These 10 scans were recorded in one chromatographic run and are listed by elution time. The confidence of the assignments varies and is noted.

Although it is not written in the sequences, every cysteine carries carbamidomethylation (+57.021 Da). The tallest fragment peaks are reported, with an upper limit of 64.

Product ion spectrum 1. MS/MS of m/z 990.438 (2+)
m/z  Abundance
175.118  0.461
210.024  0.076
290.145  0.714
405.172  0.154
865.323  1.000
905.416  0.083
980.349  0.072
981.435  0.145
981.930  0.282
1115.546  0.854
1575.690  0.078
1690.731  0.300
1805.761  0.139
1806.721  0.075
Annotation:
175.118  y1
290.145  y2
405.172  y3
865.323  y8
980.349  y9
1115.546  b10
1575.690  b15
1690.731  b16
1805.761  b17
981.435  precursor-H2O++
981.930  precursor-NH3++
Candidates:
#1 MRELALQSAN[Deamidated]GSNSDDDR: 90%

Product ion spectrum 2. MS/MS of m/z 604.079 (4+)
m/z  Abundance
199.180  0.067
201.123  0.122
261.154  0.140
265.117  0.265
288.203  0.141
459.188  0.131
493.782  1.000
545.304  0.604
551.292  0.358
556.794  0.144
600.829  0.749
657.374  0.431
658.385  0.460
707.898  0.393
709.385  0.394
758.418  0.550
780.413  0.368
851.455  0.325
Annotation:
261.154  y3
545.304  y7
658.385  y8
707.898  y18++
556.794  b12++
Candidates:
#1 KGNRTEAAIGGGLGSAGGSLLGGAVGGK at M+1: 60%

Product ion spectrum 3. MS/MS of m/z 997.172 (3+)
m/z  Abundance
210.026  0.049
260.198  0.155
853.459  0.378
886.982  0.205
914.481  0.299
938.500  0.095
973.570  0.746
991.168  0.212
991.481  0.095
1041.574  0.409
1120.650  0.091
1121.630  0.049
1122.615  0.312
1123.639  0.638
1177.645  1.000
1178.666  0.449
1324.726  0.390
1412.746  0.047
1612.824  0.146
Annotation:
260.198  y2
973.570  y10
1120.650  y11
1177.645  y12
1324.726  y13
1612.824  y16
914.481  b8
991.168  precursor-NH3+++
Candidates:
#1 KTEENAKIDTVM[Oxidation]SNSFGFGGTNATLVLK at M+1: 90%

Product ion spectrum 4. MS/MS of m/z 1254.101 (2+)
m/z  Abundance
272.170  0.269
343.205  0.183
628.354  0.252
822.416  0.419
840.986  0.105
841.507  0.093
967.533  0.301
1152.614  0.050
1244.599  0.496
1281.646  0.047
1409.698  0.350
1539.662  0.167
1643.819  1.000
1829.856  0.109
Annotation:
272.170  y2
343.205  y3
628.354  y5
967.533  y8
1152.614  y10
1281.646  y11
1409.698  y13
1643.819  y15
822.416  y15++
1829.856  y17
1539.662  b15
1244.599  precursor-H2O++
Candidates:
#1 EVEAFTGEPHGAEGQPLEWVAPR at M+1: 90%

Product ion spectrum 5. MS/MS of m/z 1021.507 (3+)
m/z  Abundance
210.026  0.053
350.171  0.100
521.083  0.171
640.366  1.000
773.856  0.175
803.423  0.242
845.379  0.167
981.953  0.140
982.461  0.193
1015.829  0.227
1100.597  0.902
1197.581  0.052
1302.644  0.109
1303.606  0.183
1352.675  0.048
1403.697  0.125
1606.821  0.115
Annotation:
640.366  y6
803.423  y7
1100.597  y10
1302.644  y12
1403.697  y13
845.379  b9
1303.606  b13
773.856  b15++
981.953  b19++
1015.829  precursor-NH3+++
982.461  b19++ iso1
Candidates:
#1 FPN[Deamidated]GNAAATPFVDKDITSDPSIYPPAEVK: 60%
#2 FPNGN[Deamidated]AAATPFVDKDITSDPSIYPPAEVK: 25%

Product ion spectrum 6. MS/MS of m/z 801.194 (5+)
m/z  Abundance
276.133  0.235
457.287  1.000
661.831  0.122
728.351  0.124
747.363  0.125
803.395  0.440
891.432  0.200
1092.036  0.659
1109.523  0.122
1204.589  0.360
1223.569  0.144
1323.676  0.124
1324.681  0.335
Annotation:
457.287  y4
1092.036  y19++
728.351  y19+++
1204.589  y21++
803.395  y21+++
891.432  b8
1109.523  b10
1223.569  b11
661.831  b12++
747.363  b14++
Candidates:
#1 RLGNEGYTFANVNGVPQPNDQDHTVDIMFVVDPGKR at M+2: 50%
#2 RLGNEGYTFANVN[Deamidated]GVPQPNDQDHTVDIMFVVDPGKR at M+1: 5%

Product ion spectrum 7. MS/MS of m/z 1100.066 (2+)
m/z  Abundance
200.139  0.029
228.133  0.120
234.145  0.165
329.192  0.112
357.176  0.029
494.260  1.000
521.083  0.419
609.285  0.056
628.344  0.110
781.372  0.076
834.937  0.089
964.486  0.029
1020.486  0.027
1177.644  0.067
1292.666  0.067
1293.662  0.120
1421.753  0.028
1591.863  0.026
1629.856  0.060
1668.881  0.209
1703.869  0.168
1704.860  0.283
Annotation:
234.145  y2
494.260  y4
609.285  y5
781.372  y7
1177.644  y11
1292.666  y12
1020.486  b10
1703.869  b17
1293.662  y12 iso1
1704.860  b17 iso1
Candidates:
#1 GFMEAAGLKN[Deamidated]GLLITADPYSK at M+2: 90%

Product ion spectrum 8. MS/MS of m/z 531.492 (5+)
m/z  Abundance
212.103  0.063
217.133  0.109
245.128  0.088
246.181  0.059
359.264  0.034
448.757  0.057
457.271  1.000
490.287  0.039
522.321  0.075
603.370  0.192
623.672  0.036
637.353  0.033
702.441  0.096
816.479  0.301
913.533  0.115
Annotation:
246.181  y2
359.264  y3
522.321  y4
637.353  y5
623.672  b17+++
Candidates:
#1 AVLKLPHVLECHLVSGDFDYLVK at M+1: 60%

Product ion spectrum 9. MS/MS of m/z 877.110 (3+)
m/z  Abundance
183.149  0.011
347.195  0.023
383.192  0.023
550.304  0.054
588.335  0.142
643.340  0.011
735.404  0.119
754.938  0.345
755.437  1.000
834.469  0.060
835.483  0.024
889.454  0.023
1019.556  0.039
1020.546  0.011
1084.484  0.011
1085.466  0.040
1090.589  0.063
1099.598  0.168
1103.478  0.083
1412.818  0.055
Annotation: no ion series assigned
Candidates: no peptide assigned

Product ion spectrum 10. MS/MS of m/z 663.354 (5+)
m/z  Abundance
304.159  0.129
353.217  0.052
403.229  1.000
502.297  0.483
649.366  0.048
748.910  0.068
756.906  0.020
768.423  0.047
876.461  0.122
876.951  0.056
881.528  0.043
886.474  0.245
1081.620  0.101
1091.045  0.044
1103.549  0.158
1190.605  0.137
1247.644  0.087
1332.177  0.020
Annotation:
304.159  y2
403.229  y3
502.297  y4
649.366  y5
876.461  y16++
1332.177  b25++
353.217  b4-H2O
Candidates:
#1 AVISLEDVDTIYKIPGVLHAQGLDDFVVER at M+1: 55%

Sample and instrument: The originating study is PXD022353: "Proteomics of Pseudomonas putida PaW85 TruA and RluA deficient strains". In terms of species, the sample is from Pseudomonas putida KT2440. The study asks how loss of the tRNA pseudouridine synthases TruA or RluA changes the proteome of Pseudomonas putida, in relation to an elevated mutation frequency. Wild-type, truA deletion and rluA deletion strains were grown in three independent cultures each to mid-log phase and compared by label-free whole-cell proteomics. Enzyme: trypsin. Instrument = LTQ Orbitrap XL.